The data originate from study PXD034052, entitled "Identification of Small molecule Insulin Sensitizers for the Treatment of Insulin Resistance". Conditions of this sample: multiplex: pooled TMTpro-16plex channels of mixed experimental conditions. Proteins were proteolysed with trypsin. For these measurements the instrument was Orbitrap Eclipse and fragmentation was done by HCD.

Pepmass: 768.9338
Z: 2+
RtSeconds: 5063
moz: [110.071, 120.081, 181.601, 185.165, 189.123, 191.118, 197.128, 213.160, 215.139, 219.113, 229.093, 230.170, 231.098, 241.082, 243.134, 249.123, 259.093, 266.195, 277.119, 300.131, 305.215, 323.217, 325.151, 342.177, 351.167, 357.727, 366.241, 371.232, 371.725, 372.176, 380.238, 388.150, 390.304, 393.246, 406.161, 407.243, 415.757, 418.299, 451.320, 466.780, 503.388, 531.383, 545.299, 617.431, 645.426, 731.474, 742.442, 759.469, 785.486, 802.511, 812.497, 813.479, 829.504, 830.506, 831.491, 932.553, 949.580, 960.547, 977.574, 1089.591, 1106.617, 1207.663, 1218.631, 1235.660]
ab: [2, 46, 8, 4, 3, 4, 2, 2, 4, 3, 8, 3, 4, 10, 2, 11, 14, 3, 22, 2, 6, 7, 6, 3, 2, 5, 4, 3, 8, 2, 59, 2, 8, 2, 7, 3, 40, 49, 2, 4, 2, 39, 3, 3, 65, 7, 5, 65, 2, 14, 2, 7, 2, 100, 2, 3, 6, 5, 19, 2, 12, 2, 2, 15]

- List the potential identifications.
  [TMTpro]-LLNNAFEELVA (prob. 0.99)

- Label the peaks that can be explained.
  120.081 (immonium F) | 185.165 (int LV-28) | 189.123 (y2) | 191.118 (int AF-28) | 213.160 (int LV) | 215.139 (int EL-28) | 219.113 (int AF) | 229.093 (int NN) | 231.098 (int EE-28) | 241.082 (int EE-18) | 243.134 (int EL) | 249.123 (int FE-28) | 259.093 (int EE) | 277.119 (int FE) | 300.131 (int NNA) | 305.215 (whole tag) | 342.177 (int LNN) | 372.176 (int EEL) | 388.150 (int FEE-18) | 390.304 (a1) | 406.161 (int FEE) | 418.299 (b1) | 503.388 (a2) | 531.383 (b2) | 617.431 (a3) | 645.426 (b3) | 731.474 (a4) | 742.442 (b4-17) | 759.469 (b4) | 802.511 (a5) | 812.497 (b5-18) | 813.479 (b5-17) | 830.506 (b5) | 949.580 (a6) | 960.547 (b6-17) | 977.574 (b6) | 1089.591 (b7-17) | 1106.617 (b7) | 1207.663 (a8) | 1218.631 (b8-17) | 1235.660 (b8)

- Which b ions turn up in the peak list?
  b1, b2, b3, b4, b5, b6, b7 and b8.

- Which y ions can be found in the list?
  y2.